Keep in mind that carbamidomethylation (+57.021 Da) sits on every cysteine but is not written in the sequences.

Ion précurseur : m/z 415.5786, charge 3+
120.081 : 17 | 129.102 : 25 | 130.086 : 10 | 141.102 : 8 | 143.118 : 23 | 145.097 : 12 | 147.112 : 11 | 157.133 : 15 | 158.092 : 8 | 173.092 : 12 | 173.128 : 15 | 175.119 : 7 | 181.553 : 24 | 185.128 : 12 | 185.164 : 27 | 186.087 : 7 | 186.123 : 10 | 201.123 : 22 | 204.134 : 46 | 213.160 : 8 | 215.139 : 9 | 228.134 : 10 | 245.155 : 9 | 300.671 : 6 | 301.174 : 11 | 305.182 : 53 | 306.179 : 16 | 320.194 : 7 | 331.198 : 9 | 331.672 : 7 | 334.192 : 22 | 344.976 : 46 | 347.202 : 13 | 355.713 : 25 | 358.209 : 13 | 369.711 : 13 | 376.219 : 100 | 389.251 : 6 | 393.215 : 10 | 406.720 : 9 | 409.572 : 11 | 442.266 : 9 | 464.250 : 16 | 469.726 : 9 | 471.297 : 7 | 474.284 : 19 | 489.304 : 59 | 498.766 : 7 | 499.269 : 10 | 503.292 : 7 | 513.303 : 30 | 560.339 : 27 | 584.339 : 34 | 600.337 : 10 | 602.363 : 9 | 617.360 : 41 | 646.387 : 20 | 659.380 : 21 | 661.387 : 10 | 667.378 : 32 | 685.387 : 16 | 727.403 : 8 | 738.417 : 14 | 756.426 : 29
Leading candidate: KSSLPATAAAVTK [toss-up, 50%]; alternatively KSSLPAATAAVTK [long shot, 20%]
The peaks leave doubt about the order of one residue pair.
Precursor neutral mass: 1243.714 Da
Annotation, taking the likeliest candidate:
* 147.112 = y1
* 489.304 = y5
* 245.155 = y5²⁺
* 560.339 = y6
* 661.387 = y7
* 331.198 = y7²⁺
* 513.303 = b5
* 584.339 = b6
* 685.387 = b7
* 756.426 = b8
* 129.102 = y1-H2O
* 130.086 = y1-NH3
* 201.123 = y4-NH3²⁺
* 471.297 = y5-H2O
* 667.378 = b7-H2O
* 334.192 = b7-H2O²⁺
* 738.417 = b8-H2O
* 369.711 = b8-H2O²⁺
* 409.572 = precursor-H2O³⁺

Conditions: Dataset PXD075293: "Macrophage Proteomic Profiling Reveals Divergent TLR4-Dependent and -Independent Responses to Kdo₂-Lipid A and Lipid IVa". Sample source (organism): Mus musculus. Sample details: strain: immortalized bone-marrow-derived macrophages (iBMDM); material: cells; genotype: wild type; treatment: Pam3CSK4 priming then transfected Kdo2-lipid A (double stimulation); time: 6 h priming then 24 h transfection. Enzyme used for proteolysis: trypsin. The peptide ions were fragmented by HCD; the mass spectrometer was LTQ Orbitrap Elite.